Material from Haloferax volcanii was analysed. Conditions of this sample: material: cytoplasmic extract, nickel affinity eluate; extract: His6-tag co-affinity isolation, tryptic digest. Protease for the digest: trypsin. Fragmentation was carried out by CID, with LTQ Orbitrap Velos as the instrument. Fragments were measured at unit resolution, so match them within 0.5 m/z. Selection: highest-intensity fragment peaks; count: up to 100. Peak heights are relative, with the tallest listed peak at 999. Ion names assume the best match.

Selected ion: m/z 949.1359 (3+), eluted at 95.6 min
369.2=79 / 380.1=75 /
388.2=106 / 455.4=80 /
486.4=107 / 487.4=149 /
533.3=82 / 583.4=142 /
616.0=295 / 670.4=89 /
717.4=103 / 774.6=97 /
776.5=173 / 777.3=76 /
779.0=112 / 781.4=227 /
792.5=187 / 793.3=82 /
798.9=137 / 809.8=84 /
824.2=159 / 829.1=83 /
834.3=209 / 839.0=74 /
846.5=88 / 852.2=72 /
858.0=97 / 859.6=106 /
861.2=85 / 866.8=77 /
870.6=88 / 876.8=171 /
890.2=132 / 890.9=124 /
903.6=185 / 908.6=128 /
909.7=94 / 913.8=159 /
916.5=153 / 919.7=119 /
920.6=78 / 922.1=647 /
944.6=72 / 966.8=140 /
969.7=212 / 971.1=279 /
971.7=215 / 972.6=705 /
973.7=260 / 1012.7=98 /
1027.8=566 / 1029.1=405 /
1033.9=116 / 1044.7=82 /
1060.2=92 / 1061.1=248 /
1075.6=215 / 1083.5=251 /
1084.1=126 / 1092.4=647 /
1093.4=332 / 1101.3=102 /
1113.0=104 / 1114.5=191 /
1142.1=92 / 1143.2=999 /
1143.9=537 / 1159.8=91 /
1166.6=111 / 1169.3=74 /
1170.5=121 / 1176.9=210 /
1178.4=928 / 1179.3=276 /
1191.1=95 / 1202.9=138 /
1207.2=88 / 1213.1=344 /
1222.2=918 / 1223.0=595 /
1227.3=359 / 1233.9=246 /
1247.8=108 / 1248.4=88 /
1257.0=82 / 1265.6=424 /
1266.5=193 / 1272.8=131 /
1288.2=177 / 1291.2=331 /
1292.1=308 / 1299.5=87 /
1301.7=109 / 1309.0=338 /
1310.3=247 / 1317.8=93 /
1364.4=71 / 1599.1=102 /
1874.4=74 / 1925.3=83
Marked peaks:
- 533.3: y4
- 776.5: y6
- 779.0: y13^2+
- 792.5: b9
- 793.3: b9 iso1
- 866.8: y24-H2O^3+
- 971.1: y17^2+
- 972.6: y8
- 973.7: y8 iso1
- 1027.8: y18^2+
- 1092.4: y19^2+ or b22^2+
- 1101.3: y9
- 1169.3: y21-H2O^2+
- 1178.4: y21^2+
- 1265.6: y23^2+
- 1309.0: y24^2+
Candidates:
1. TGASSSATELVEGVVLDKEPVNENM[Oxidation]PR 0.90
PTMs: oxidation on M25
Theoretical neutral mass: 2844.3811 Da
Mass error: +1.7 ppm
Matched intensity: 25%
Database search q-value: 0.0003
Protein's organism: Haloferax volcanii
Neutral mass: 2844.386 Da
Order not fixed by the main ion series: T1-A3, A7-E9, V11-V14, V15-K18, P20-V21, N22-E23, N24-R27